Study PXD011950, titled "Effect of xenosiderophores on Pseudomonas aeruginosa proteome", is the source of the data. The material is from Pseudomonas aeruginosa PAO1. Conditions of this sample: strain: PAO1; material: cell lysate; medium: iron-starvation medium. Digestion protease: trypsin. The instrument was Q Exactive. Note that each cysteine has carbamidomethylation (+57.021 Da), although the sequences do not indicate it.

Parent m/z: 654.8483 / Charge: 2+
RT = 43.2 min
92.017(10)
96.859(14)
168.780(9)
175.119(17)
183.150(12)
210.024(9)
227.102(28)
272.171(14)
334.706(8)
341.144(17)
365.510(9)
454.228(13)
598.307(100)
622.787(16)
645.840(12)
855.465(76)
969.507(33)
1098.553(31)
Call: LPENPTGEAKPR
Posterior probability: 0.99
Competing matches: none
Calculated monoisotopic mass: 1307.6834 Da
Precursor error: -1.0 ppm
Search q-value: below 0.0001
Protein: 2-heptyl-4(1H)-quinolone synthase subunit PqsC (pqsC, Q9I4X1)
Residues: 213-224
Observed mass: 1307.682 Da
Order taken from the database: P5-K10
Peaks accounted for:
| m/z | ion |
|---|---|
| 175.119 | y1 +R |
| 272.171 | y2 +P |
| 855.465 | y8 |
| 969.507 | y9 +N |
| 1098.553 | y10 +E |
| 598.307 | y11(2+) +P |
| 454.228 | b4 |
| 183.150 | a2 |
| 645.840 | precursor-18(2+) |
| 227.102 | PE internal |
| 341.144 | PEN internal |